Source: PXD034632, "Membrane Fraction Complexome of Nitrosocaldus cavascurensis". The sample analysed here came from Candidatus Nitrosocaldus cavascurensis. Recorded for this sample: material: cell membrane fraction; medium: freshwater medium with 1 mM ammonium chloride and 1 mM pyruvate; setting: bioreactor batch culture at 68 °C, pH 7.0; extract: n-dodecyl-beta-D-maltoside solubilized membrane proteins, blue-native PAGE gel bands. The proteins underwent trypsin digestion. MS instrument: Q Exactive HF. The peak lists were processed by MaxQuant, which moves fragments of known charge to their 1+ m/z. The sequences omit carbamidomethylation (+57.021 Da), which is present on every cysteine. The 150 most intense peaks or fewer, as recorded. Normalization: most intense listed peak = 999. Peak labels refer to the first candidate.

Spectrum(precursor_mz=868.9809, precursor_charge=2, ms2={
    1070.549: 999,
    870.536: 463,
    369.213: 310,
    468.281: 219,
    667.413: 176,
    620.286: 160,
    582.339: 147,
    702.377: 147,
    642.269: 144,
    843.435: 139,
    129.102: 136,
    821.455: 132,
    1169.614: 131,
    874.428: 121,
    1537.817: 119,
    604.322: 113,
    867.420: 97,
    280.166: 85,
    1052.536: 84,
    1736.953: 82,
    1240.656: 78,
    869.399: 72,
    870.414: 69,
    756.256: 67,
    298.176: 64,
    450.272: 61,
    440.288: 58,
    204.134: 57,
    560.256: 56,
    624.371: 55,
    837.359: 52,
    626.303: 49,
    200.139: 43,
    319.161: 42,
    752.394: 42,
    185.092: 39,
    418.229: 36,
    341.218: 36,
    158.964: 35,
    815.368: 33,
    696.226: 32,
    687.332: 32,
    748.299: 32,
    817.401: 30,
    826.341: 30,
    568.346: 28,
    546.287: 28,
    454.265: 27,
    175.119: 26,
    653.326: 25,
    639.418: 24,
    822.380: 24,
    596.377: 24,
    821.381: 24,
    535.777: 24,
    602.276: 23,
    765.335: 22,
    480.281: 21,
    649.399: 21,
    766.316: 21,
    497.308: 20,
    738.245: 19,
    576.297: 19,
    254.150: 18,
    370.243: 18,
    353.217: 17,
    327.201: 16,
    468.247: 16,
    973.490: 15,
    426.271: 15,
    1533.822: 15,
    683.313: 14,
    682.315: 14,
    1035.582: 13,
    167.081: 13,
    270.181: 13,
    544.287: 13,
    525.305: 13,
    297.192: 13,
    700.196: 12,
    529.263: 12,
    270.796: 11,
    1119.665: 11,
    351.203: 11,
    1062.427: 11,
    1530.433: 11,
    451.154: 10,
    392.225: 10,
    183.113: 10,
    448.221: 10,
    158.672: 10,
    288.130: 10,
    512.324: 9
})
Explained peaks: 204.134 is y2 +GK, 319.161 is y3 +D, 418.229 is y4 +V, 546.287 is y5 +Q, 702.377 is y7 +GV, 817.401 is y8 +D, 874.428 is y9 +G, 973.490 is y10 +V, 1070.549 is y11 +P, 535.777 is y11²⁺, 1169.614 is y12 +V, 1240.656 is y13 +A, 1537.817 is y16 +PSL, 200.139 is b2 +AK, 297.192 is b3 +P, 497.308 is b5 +SL, 568.346 is b6 +A, 667.413 is b7 +V, 1035.582 is b11, 1533.822 is b16, 129.102 is y1-H2O, 529.263 is y5-NH3, 1052.536 is y11-H2O, 183.113 is b2-NH3, 280.166 is b3-NH3, 480.281 is b5-NH3, 649.399 is b7-H2O, 639.418 is a7, 1736.953 is precursor, 167.081 is internal PS-H2O, 185.092 is internal PS, 254.150 is internal PVG, 298.176 is internal PSL, 327.201 is internal VQV, 353.217 is internal VPVG, 369.213 is internal PSLA, 426.271 is internal KPSL, 468.281 is internal PSLAV
Assignment: AKPSLAVPVGDGVQVDGK, 99%
PTMs: none; Chemical formula: C76H129N21O25; Calculated mass: 1735.9468 Da; Precursor error: +0.2 ppm; Intensity explained: 55%; Bond coverage: 13 of 17; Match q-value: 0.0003; Precursor neutral mass: 1735.947 Da; Order not fixed by the main ion series: A1-K2, S4-L5, G12-V13, G17-K18